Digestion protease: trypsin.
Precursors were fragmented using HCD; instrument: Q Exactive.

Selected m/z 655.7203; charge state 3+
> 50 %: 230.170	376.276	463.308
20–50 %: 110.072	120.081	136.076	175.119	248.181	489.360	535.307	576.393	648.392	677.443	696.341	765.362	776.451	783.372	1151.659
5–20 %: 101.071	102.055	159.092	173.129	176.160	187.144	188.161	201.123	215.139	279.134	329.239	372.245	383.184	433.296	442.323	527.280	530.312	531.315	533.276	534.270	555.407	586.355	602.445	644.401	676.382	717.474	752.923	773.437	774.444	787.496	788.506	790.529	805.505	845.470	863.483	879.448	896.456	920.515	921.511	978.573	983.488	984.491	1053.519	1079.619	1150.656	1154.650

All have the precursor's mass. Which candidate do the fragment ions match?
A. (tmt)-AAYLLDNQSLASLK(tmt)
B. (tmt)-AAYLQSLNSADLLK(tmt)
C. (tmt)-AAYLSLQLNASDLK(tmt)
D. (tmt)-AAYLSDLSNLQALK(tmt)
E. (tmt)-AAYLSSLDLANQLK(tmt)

Final answer: B, (tmt)-AAYLQSLNSADLLK(tmt). Count the b and y ions that match: 6 for A, 10 for B, 5 for C, 5 for D and 5 for E.

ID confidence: 99%
Ions assigned: 376.276 = y1, 489.360 = y2, 602.445 = y3, 717.474 = y4, 788.506 = y5, 372.245 = b2, 535.307 = b3, 648.392 = b4, 776.451 = b5, 863.483 = b6, 845.470 = b6-H2O, 101.071 = imm. Q, 136.076 = imm. Y, 230.170 = cleaved tag
Apparently also in the isolation window: (tmt)-DSTYSLSSTLTLSK(tmt) (3+, m/z 654.37): 463.308 = y2, 533.276 = b3, 576.393 = y3, 677.443 = y4, 696.341 = b4, 783.372 = b5, 790.529 = y5, 896.456 = b6, 983.488 = b7